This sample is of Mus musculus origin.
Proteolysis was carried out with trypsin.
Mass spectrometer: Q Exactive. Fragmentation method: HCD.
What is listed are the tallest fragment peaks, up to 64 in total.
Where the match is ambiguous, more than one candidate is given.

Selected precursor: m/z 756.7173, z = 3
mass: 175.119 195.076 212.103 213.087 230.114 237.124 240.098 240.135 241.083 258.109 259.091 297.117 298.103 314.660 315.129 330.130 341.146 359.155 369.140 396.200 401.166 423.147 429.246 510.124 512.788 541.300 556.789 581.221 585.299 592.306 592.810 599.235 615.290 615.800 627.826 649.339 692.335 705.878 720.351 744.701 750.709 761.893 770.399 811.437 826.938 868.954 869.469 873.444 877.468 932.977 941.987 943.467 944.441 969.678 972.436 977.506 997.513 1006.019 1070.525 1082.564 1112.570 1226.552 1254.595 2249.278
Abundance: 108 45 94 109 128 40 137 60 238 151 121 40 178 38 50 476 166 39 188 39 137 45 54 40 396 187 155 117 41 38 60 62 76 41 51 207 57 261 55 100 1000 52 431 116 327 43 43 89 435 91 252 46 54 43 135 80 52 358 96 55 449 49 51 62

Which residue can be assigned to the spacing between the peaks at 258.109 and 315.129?
The gap comes to 57.020. The residue that fits is glycine (G), residue mass 57.021.

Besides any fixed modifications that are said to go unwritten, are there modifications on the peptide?
No, nothing to report.

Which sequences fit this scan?
QEGAETLELSADGRPVTTHTR (prob. 99%)

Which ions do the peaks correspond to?
175.119 is y1 | 230.114 is a2 | 240.098 is b2-H2O | 241.083 is b2-NH3 | 258.109 is b2 | 297.117 is b3-H2O | 298.103 is b3-NH3 | 315.129 is b3 | 359.155 is internal-GAET | 369.140 is b4-NH3 | 396.200 is y3-NH3 | 512.788 is y9²⁺ | 599.235 is b6-NH3 | 649.339 is y12²⁺ | 705.878 is y13²⁺ | 720.351 is b14-H2O²⁺ | 750.709 is prec-H2O³⁺ | 761.893 is y14-NH3²⁺ | 770.399 is y14²⁺ | 811.437 is y7 | 826.938 is y15²⁺ | 868.954 is y16-NH3²⁺ | 877.468 is y16²⁺ | 932.977 is y17-H2O²⁺ | 941.987 is y17²⁺ | 977.506 is y18²⁺ | 997.513 is y19-NH3²⁺ | 1006.019 is y19²⁺ | 1070.525 is y20²⁺ | 1226.552 is b12-H2O

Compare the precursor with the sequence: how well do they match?
By calculation the m/z is 756.7120, which means an error of +7.0 ppm.

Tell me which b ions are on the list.
b2 and b3.